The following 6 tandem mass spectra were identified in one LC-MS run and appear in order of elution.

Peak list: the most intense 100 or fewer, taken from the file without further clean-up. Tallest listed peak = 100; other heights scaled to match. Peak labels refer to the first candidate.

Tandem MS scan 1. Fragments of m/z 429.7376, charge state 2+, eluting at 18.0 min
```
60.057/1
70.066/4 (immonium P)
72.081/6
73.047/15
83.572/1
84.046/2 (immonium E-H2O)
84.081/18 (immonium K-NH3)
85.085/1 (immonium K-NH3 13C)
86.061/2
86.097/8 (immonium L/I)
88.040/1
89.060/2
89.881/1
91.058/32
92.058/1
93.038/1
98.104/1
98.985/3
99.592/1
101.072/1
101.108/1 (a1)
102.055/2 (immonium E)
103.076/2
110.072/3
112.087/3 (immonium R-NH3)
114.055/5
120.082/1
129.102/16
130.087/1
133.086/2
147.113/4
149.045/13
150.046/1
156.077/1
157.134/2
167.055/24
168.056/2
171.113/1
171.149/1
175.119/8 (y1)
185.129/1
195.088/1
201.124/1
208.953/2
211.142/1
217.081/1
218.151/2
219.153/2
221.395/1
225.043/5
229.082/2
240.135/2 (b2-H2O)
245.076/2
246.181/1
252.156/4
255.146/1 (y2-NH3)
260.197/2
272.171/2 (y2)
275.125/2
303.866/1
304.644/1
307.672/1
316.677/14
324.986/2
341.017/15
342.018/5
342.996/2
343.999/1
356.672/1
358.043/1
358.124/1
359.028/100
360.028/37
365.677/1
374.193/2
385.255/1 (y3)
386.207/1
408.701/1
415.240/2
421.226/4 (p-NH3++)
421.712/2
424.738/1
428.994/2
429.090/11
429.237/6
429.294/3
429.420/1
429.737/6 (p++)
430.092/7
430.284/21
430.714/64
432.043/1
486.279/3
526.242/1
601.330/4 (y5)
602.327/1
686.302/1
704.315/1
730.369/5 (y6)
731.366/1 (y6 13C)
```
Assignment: KESELPR
Match probability: 90%
Lower-ranked matches: none
Observed mass: 857.461 Da
Order taken from the database: S3-E4

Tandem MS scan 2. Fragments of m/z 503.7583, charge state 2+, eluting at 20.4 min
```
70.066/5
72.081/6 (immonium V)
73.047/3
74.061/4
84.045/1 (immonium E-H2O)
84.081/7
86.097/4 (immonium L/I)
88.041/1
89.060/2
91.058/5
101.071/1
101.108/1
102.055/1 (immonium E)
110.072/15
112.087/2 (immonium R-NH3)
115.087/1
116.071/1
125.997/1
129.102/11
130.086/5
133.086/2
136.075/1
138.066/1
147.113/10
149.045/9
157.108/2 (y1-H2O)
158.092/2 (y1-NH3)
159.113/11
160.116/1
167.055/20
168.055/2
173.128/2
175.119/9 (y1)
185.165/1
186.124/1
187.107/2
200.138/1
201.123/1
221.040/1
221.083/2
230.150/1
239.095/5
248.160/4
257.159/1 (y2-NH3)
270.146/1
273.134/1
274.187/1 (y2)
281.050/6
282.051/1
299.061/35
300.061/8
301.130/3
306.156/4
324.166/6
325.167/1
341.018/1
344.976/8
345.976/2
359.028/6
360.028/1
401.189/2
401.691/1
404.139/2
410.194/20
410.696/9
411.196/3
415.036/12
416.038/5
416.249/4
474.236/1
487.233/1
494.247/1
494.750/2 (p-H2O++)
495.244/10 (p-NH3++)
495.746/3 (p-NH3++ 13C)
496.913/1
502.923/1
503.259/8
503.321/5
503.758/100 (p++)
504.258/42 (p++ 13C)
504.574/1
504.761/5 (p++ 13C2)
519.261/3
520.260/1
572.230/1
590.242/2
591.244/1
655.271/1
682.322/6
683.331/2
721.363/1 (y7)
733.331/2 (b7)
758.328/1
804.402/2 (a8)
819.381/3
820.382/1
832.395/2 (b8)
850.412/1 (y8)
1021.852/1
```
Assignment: RELGCSSVR
Match probability: 90%
Lower-ranked matches: none
Observed mass: 1005.502 Da
Order taken from the database: L3-S7
Another precursor seems to contribute: SVHYCPATK (2+, m/z 503.24): y1 147.113, b2 187.107, y2 248.160, b3 324.166, y4 416.249, b4 487.233, y5 519.261, b5 590.242, y6 682.322, b7 758.328, y7 819.381

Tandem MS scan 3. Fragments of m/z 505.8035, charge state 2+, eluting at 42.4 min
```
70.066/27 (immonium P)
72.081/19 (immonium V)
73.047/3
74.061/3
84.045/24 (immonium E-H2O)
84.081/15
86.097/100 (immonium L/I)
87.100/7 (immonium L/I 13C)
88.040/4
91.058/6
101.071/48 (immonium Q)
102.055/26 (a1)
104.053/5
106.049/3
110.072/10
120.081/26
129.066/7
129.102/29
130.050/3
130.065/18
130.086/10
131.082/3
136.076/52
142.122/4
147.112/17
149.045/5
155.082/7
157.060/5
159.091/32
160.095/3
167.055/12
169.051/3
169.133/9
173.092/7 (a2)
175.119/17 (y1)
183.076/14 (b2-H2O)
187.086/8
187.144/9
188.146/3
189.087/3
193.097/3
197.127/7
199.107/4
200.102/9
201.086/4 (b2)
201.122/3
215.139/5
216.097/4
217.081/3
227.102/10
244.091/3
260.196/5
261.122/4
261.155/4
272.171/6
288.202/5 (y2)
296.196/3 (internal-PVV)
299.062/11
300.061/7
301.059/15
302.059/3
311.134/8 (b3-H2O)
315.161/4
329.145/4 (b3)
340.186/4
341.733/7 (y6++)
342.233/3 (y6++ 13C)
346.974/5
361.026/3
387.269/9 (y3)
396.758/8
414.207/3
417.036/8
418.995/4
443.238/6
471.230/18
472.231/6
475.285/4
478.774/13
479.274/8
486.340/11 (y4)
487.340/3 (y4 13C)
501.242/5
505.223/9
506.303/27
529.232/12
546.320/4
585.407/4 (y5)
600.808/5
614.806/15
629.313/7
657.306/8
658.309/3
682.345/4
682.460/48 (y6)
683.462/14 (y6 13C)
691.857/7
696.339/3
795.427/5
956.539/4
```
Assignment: EAQPVVVIR
Match probability: 99%
Lower-ranked matches: none
Observed mass: 1009.592 Da
Order taken from the database: E1-A2
Another precursor seems to contribute: RGEAGWEGGYPEIVKENK (4+, m/z 505.50): y1 147.112, y2 261.155, b4 414.207, b5 471.230, b6 657.306, y8 956.539

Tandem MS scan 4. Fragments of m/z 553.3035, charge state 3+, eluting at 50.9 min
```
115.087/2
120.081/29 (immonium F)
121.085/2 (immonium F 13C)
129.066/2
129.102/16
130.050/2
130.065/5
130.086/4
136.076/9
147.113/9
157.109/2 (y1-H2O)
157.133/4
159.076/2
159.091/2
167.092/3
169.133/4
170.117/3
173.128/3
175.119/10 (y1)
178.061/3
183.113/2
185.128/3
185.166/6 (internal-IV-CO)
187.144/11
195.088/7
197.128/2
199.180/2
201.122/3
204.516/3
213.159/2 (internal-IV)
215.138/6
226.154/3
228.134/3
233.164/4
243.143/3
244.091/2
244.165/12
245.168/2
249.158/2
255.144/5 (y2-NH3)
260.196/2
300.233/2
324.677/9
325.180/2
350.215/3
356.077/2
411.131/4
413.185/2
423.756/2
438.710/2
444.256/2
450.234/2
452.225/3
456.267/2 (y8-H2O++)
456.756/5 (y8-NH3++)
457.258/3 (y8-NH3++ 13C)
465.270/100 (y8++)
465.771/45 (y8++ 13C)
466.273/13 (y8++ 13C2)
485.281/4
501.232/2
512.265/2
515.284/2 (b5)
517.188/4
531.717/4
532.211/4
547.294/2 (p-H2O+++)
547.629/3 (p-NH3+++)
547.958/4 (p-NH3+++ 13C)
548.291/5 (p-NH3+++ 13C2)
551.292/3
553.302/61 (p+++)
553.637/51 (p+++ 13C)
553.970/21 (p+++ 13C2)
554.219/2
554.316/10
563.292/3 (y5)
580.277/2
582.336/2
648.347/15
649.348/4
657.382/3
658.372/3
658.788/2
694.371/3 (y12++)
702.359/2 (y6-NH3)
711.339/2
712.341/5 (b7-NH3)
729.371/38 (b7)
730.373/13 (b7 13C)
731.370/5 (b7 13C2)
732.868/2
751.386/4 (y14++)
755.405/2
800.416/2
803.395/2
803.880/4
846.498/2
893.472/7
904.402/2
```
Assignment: RGGMIVDPLRSGFPR
Match probability: 90%
Lower-ranked matches: none
Observed mass: 1656.889 Da
Order taken from the database: M4-I5, V6-D7, P8-R10, S11-P14

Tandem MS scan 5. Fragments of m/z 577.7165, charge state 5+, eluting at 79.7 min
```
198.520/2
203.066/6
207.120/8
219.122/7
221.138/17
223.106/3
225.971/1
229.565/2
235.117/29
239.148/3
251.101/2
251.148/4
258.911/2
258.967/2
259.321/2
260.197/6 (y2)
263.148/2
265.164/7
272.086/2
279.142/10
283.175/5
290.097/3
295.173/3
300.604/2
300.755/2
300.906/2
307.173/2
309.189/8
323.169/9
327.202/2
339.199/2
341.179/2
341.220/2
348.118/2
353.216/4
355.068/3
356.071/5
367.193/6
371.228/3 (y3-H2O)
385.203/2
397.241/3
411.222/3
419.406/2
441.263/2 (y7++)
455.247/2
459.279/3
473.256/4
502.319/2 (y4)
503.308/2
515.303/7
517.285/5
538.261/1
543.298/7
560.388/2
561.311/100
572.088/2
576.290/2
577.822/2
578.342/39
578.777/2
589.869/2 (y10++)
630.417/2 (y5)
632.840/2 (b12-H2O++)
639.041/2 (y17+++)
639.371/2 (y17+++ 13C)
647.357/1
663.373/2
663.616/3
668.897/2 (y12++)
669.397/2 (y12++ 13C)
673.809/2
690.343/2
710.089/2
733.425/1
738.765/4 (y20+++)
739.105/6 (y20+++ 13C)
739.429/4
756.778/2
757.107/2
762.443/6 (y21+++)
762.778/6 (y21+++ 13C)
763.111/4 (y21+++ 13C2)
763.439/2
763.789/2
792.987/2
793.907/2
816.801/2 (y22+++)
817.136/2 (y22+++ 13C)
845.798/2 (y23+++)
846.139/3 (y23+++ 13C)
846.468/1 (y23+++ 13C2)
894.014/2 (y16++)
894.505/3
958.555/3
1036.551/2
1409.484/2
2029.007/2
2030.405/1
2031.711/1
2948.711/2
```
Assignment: FSDSYASVIKALEHSALAINHKLEIK
Match probability: 90%
Lower-ranked matches: none
Observed mass: 2883.546 Da
Order taken from the database: F1-D3, S7-I9, A11-H14, S15-A16, L17-I19, N20-H21, L23-E24, I25-K26

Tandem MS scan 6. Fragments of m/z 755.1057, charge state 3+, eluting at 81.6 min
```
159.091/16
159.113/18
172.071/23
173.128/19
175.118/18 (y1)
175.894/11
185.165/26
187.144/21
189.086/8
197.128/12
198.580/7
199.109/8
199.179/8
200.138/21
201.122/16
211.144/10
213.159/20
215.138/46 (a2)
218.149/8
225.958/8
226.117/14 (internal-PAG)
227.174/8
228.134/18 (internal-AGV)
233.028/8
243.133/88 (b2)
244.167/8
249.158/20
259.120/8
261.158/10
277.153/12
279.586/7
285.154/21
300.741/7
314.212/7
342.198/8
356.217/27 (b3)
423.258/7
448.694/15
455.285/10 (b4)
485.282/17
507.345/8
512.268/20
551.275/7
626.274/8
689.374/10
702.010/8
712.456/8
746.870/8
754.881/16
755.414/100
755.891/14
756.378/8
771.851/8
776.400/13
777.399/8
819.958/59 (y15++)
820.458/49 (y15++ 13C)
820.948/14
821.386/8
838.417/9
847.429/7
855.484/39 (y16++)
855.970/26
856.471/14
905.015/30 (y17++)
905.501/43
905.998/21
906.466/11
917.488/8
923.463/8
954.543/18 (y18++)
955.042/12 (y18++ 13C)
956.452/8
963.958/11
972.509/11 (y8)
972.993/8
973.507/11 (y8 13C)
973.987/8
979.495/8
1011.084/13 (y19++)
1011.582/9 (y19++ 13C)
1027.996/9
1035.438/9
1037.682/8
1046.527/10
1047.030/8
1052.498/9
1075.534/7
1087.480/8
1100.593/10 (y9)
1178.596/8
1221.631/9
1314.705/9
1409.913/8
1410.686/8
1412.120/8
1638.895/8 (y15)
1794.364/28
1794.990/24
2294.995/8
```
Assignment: IELVVAPAGVTLKEANEILQR
Match probability: 90%
Lower-ranked matches: none
Observed mass: 2262.295 Da
Order taken from the database: I1-E2, P7-L12, E14-Q20

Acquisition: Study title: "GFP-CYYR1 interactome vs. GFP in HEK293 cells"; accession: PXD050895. Biological source: Homo sapiens. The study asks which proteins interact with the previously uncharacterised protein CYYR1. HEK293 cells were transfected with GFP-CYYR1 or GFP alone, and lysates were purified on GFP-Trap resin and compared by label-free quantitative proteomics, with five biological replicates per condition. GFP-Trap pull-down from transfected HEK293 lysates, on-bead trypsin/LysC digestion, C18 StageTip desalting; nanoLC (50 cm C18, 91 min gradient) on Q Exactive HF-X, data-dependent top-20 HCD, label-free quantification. Experimental condition: strain: HEK293; material: cell lysate; extract: GFP-Trap affinity pull-down. Cleavage enzyme: trypsin. Data were collected with HCD fragmentation on Q Exactive HF-X.